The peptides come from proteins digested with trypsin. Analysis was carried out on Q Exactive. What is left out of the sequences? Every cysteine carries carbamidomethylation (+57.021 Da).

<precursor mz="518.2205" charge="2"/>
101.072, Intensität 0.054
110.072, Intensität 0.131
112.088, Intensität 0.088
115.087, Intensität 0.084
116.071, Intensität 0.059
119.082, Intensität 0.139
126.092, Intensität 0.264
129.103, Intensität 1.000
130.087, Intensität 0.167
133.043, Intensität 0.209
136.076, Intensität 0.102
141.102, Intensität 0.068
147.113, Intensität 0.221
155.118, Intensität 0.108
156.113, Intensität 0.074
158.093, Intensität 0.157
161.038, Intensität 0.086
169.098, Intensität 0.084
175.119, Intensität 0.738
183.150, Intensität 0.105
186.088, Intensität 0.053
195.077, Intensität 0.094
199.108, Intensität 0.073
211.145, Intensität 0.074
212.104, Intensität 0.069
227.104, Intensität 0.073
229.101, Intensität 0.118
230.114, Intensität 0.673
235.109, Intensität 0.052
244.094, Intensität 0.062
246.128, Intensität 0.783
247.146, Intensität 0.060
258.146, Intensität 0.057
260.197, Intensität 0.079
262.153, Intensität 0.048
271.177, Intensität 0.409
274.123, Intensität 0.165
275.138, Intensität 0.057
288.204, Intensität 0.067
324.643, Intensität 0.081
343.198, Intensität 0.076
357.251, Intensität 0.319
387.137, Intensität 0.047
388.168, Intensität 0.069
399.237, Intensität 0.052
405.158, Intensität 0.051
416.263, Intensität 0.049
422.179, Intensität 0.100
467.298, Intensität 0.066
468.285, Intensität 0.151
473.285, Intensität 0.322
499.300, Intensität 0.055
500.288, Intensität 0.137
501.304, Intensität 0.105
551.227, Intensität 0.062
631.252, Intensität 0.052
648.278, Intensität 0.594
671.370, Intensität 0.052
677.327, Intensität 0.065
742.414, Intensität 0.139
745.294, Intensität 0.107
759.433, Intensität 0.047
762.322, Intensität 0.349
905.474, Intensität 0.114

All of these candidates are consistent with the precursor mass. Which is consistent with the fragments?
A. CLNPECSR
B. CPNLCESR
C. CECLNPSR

A, which is CLNPECSR.

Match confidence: confident
Fragment ions: immonium R-NH3 (112.088) | a1 (133.043) | y1-NH3 (158.093) | y1 (175.119) | a2 (246.128) | y2 (262.153) | b2 (274.123) | y5^2+ (324.643) | internal PEC (387.137) | b3 (388.168) | y3-NH3 (405.158) | y3 (422.179) | y4 (551.227) | y5-NH3 (631.252) | y5 (648.278) | y6-NH3 (745.294) | y6 (762.322)